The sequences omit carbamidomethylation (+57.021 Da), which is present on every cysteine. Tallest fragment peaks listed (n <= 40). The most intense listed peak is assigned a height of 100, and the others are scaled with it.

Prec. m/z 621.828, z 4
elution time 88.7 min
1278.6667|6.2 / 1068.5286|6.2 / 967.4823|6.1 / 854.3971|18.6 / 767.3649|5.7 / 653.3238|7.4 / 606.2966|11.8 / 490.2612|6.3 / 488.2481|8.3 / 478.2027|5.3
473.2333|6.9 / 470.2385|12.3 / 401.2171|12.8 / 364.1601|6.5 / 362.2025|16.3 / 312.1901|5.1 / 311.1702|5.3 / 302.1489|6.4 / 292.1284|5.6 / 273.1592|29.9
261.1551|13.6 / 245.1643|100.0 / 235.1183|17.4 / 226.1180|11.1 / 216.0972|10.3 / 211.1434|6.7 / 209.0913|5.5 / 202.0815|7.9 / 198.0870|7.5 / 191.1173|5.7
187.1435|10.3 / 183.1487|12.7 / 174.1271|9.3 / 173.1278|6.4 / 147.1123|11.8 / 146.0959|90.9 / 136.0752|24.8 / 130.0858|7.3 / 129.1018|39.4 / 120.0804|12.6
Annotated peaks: 147.1123 y1 +K | 261.1551 y2 +N | 362.2025 y3 +T | 490.2612 y4 +Q | 653.3238 y5 +Y | 767.3649 y6 +N | 854.3971 y7 +S | 967.4823 y8 +L | 1068.5286 y9 +T | 1278.6667 y11 +PL | 273.1592 b2 +[+26.0157]-VF | 401.2171 b3 +Q | 488.2481 b4 +S | 129.1018 y1-H2O | 130.0858 y1-NH3 | 473.2333 y4-NH3 | 470.2385 b4-H2O | 245.1643 a2 | 183.1487 internal-LP-CO | 198.0870 internal-QS-H2O | 202.0815 internal-SN | 211.1434 internal-LP | 216.0972 internal-QS | 235.1183 internal-PH | 292.1284 internal-YQ | 312.1901 internal-PLT | 364.1601 internal-PHE | 478.2027 internal-PHEN | 606.2966 internal-PHENK | 120.0804 Imm-F | 136.0752 Imm-Y
Match: [+26.0157]-VFQSLPHENKPLTLSNYQTNK
How sure: 0.90
Modifications: an acetaldehyde adduct on the N-terminus
Backbone bonds with an ion: 13 of 20
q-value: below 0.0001
Protein: Cystatin-B (CSTB, P04080)
Position in protein: 69-89
Species: Homo sapiens

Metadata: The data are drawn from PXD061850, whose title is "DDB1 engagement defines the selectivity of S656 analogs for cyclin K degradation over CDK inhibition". In terms of species, the sample is from Homo sapiens. Sample details: strain: OCI-AML5; material: cells. Digested with trypsin. Fragmentation by HCD; spectra measured on Q Exactive HF.